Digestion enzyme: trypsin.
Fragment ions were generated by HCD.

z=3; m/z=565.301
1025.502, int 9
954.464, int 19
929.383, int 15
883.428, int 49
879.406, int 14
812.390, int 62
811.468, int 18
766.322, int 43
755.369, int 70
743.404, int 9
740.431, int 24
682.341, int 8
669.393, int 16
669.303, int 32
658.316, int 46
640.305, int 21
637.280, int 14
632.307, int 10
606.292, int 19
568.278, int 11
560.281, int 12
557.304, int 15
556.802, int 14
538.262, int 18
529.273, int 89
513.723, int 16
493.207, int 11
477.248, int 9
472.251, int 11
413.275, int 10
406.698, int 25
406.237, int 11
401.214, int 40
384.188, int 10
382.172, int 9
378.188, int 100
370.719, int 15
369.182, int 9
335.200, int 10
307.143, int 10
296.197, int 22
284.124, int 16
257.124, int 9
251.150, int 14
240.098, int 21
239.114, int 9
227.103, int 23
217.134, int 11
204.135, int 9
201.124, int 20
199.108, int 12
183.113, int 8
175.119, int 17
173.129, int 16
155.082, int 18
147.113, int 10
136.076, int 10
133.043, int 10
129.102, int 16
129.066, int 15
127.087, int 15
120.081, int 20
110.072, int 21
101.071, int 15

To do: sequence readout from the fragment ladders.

The precursor ion (m/z 565.301, charge 3+) has a neutral mass of 1692.881 Da.

From the C-terminus, the y series, with water plus one proton (19.018) as its origin:
y1 175.119: +156.101 = R
y3 401.214: +226.095 = maybe E + P; order not shown
y4 472.251: +71.037 = A
y5 529.273: +57.022 = G
y6 658.316: +129.043 = E
y7 755.369: +97.053 = P
y8 812.390: +57.021 = G
y9 883.428: +71.038 = A
y10 954.464: +71.036 = A
y11 1025.502: +71.038 = A
End of the y ladder to MH+: 668.39 = a stretch of undetermined residues

b series, read from the N-terminus, starting from a proton (1.007):
b2 201.124: +200.117 = maybe L/I + S, or T + V; order not shown
b4 413.275: +212.151 = maybe L/I + V; order not shown
b6 669.393: +256.118 = possibly Q + Q
b7 740.431: +71.038 = A
b8 811.468: +71.037 = A

Putting the steps together: [200.117 Da][212.151 Da][256.118 Da]AAAGPEGA[226.095 Da]R. This is not a full sequence.

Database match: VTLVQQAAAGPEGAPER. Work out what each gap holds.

200.117: VT, 200.116 by calculation
212.151: LV, 212.152 by calculation
256.118: QQ, 256.117 by calculation
226.095: PE, 226.095 by calculation
Its calculated mass is 1692.879 Da, and the precursor gives 1692.881.

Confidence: 99%
Fragment ions: 101.071 imm Q, 127.087 internal-GP-CO, 129.066 internal-AG, 155.082 internal-GP, 173.129 a2, 175.119 y1, 183.113 b2-H2O, 199.108 internal-PE-CO, 201.124 b2, 227.103 internal-PE, 257.124 internal-QQ, 284.124 internal-GPE, 296.197 b3-H2O, 369.182 y7-H2O^2, 378.188 y7^2, 384.188 y3-NH3, 401.214 y3, 406.698 y8^2, 413.275 b4, 472.251 y4, 529.273 y5, 568.278 y12-H2O^2, 632.307 y13-H2O^2, 640.305 y6-H2O, 658.316 y6, 669.393 b6, 740.431 b7, 755.369 y7, 811.468 b8, 812.390 y8, 883.428 y9, 954.464 y10, 1025.502 y11